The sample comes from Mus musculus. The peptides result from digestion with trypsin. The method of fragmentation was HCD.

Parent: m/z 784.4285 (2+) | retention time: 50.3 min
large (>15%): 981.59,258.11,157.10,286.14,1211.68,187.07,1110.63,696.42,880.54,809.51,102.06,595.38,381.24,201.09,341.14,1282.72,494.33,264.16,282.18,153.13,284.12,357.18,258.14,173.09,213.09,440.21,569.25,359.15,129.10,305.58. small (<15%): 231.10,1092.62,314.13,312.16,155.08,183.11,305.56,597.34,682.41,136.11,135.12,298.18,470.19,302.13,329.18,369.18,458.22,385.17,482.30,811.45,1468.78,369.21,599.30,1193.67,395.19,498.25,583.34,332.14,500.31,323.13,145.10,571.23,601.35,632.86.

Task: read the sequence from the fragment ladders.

The uncharged mass of the precursor at m/z 784.4285 (2+) is 1566.842 Da.

Stepping through the y ions from the C-terminus, beginning from water plus a proton (19.018):
y1 153.13: +134.11 = K(+6.02)
y2 282.18: +129.05 = E
y3 381.24: +99.06 = V
y4 494.33: +113.09 = L/I
y5 595.38: +101.05 = T
y6 696.42: +101.04 = T
y7 809.51: +113.09 = L/I
y8 880.54: +71.03 = A
y9 981.59: +101.05 = T
y10 1110.63: +129.04 = E
y11 1211.68: +101.05 = T
y12 1282.72: +71.04 = A
y? 1468.78: +186.06 = a gap consistent with W, or A + D, or E + G
Subtracting the last y ion from MH+: 99.07 = V

b series from the N-terminal end, starting value H+ (1.007):
b? 157.10: +156.09 = a gap consistent with R, or G + V
b? 286.14: +129.04 = E
b? 357.18: +71.04 = A
b? 458.22: +101.04 = T

Given the precursor mass, the b ion at 157.10 and the y ion at 1468.78 break bonds that are 57.02 apart: G

The matching peptide is VGEATETALTTLVEK[Label:13C(6)]; 1566.845 Da is its calculated mass. The ladders do not distinguish L from I.

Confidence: 99%
Interpreted peaks: 102.06 -> E immonium; 129.10 -> a2; 135.12 -> y1-H2O; 136.11 -> y1-NH3; 145.10 -> AT-CO internal; 153.13 -> y1; 155.08 -> AT-H2O internal; 157.10 -> b2; 173.09 -> AT internal; 187.07 -> GE internal; 201.09 -> EA internal; 213.09 -> TE-H2O internal; 231.10 -> TE internal; 258.11 -> GEA internal; 258.14 -> a3; 264.16 -> y2-H2O; 282.18 -> y2; 284.12 -> EAT-H2O internal; 286.14 -> b3; 302.13 -> EAT internal; 314.13 -> TET-H2O internal; 329.18 -> a4; 332.14 -> TET internal; 357.18 -> b4; 359.15 -> GEAT internal; 381.24 -> y3; 440.21 -> b5-H2O; 458.22 -> b5; 482.30 -> y9-H2O 2+; 494.33 -> y4; 569.25 -> b6-H2O; 595.38 -> y5; 597.34 -> y11-H2O 2+; 632.86 -> y12-H2O 2+; 696.42 -> y6; 809.51 -> y7; 880.54 -> y8; 981.59 -> y9; 1092.62 -> y10-H2O; 1110.63 -> y10; 1193.67 -> y11-H2O; 1211.68 -> y11; 1282.72 -> y12; 1468.78 -> y14